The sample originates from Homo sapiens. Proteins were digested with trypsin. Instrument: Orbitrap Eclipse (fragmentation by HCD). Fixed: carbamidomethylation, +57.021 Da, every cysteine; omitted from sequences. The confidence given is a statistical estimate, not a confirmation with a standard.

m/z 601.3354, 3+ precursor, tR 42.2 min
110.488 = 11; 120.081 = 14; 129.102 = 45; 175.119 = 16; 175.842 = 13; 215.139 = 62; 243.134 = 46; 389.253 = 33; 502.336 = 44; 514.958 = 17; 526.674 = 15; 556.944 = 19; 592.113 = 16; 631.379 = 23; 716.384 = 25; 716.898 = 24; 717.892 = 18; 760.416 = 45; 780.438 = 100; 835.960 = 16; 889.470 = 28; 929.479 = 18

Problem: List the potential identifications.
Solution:
- LEKTAKELEEEITLR, 99%

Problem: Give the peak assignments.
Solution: 175.12 is y1, 389.25 is y3, 502.34 is y4, 631.38 is y5, 760.42 is y6, 889.47 is y7, 716.38 is y12^2+, 780.44 is y13^2+, 243.13 is b2, 835.96 is y14-18^2+, 215.14 is a2

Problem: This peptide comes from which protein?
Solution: Rho-associated protein kinase 2 (ROCK2, O75116), residues 477 to 491.

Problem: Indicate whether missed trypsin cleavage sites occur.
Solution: Missed after K3 and K6; count 2.

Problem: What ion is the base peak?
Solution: m/z 780.438, ion y13^2+, the last 13 residues (KTAKELEEEITLR), charge 2+.